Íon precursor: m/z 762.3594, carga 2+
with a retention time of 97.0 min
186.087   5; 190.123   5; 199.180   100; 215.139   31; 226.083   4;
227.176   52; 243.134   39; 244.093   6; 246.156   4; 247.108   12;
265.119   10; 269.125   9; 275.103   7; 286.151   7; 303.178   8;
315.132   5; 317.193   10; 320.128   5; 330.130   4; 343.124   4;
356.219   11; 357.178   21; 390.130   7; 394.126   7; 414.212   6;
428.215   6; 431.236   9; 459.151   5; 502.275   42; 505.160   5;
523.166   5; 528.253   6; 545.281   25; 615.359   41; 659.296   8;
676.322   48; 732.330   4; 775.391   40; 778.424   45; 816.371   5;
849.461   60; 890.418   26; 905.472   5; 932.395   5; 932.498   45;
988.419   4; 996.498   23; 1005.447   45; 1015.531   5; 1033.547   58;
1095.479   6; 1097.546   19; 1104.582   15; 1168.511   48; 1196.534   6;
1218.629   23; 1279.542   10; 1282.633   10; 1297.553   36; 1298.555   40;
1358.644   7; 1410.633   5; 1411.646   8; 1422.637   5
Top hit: LLEYDDVMNQQR (prob. 99%)
Molecular formula: C64H102N18O23S; Mass error: -2.9 ppm; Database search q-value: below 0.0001; Neutral mass: 1522.704 Da; Order not fixed by the main ion series: Q11-R12
Peak assignments: 199.180 [a2] | 227.176 [b2] | 286.151 [y2-NH3] | 303.178 [y2] | 330.130 [int DDV] | 356.219 [b3] | 394.126 [int YDD] | 414.212 [y3-NH3] | 431.236 [y3] | 523.166 [int EYDD] | 528.253 [y4-NH3] | 545.281 [y4] | 659.296 [y5-NH3] | 676.322 [y5] | 775.391 [y6] | 890.418 [y7] | 988.419 [y8-NH3] | 1005.447 [y8] | 1168.511 [y9] | 1279.542 [y10-H2O] | 1297.553 [y10] | 1298.555 [y10 M+1] | 1410.633 [y11] | 1411.646 [y11 M+1]
Looks chimeric with: LENATM[Oxidation]AYLGQAAR (2+), giving 243.134 [b2] | 246.156 [y2] | 317.193 [y3] | 357.178 [b3] | 428.215 [b4] | 502.275 [y5] | 615.359 [y6] | 778.424 [y7] | 849.461 [y8] | 996.498 [y9] | 1097.546 [y10] | 1282.633 [y12]

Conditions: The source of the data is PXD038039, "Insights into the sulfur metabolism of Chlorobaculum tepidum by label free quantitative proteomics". Sample origin: Chlorobaculum tepidum TLS. Recorded for this sample: material: whole cell lysate; time: 20 hours post incubation. The digestion used trypsin. Ions fragmented via HCD.